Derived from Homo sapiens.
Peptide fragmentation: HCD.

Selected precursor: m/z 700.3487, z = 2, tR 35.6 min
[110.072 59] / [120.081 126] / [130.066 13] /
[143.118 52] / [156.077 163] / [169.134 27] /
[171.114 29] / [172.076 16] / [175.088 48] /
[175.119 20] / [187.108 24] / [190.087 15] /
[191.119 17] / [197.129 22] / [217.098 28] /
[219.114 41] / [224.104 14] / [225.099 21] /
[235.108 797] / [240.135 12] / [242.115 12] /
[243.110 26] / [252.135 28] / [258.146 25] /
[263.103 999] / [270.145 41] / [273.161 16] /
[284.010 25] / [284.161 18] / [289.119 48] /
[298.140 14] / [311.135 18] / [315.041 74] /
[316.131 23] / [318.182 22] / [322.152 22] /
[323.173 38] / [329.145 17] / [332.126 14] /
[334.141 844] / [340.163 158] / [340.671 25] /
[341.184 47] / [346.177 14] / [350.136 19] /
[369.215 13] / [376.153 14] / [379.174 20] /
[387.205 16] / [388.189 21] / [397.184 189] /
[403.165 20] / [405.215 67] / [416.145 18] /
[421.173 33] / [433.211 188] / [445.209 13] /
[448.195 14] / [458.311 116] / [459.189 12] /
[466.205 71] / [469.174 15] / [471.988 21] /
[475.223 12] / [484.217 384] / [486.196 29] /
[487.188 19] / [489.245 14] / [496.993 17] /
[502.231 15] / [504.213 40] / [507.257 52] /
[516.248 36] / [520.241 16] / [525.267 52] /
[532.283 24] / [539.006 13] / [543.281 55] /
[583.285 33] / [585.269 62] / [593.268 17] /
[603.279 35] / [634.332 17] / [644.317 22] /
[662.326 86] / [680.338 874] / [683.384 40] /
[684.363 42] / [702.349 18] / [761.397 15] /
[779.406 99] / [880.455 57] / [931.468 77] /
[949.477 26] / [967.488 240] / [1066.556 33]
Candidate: DFAVSTVPVSGPSH
Probability correct: 99%
Could also be: none close
Calculated monoisotopic mass: 1398.6779 Da; Share of listed intensity explained: 81%
Identified fragments:
mz,ion
110.072,imm H
120.081,imm F
143.118,int. AV-CO
156.077,y1
169.134,int. VP-CO
171.114,int. AV
187.108,int. VS
191.119,int. FA-CO
197.129,int. VP
219.114,int. FA
224.104,int. SGP-H2O
225.099,y2-H2O
235.108,a2
240.135,int. AVS-H2O
242.115,int. SGP
243.110,y2
258.146,int. AVS
263.103,b2
284.161,int. PVS
316.131,b3-H2O
318.182,int. FAV
322.152,y3-H2O
329.145,int. SGPS
334.141,b3
340.163,y3
340.671,y7²⁺
341.184,int. PVSG
379.174,y4-H2O
397.184,y4
405.215,a4
433.211,b4
466.205,y5-H2O
484.217,y5
502.231,b5-H2O
520.241,b5
525.267,int. PVSGPS
583.285,y6
603.279,b6-H2O
662.326,y7-H2O
680.338,y7
702.349,b7-H2O
761.397,y8-H2O
779.406,y8
880.455,y9
949.477,y10-H2O
967.488,y10
1066.556,y11